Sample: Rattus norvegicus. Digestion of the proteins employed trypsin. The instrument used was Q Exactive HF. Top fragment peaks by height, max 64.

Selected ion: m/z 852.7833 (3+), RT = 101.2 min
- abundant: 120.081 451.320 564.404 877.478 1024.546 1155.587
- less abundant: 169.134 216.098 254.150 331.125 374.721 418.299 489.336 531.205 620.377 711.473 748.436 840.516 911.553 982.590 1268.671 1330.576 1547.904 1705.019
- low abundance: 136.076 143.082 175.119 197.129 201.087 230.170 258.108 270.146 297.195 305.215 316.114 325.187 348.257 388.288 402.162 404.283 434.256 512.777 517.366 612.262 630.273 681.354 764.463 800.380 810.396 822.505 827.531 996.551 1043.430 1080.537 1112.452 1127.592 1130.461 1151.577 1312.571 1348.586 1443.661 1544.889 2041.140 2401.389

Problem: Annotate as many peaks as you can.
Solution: 451.320: y(1), 564.404: y(2), 711.473: y(3), 840.516: y(4), 911.553: y(5), 982.590: y(6), 216.098: b(2), 331.125: b(3), 402.162: b(4), 531.205: b(5), 630.273: b(6), 1348.586: b(14), 822.505: y(4)-18, 612.262: b(6)-18, 1043.430: b(11)-18, 1130.461: b(12)-18, 1330.576: b(14)-18, 1443.661: b(15)-18, 316.114: internal-DAE, 120.081: imm(F), 305.215: cleaved tag

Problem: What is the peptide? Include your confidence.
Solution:
1. SQDAEVGDGTTSVTLLAAEFLK(+304.21)	0.99

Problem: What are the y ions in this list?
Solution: y1, y2, y3, y4, y5 and y6.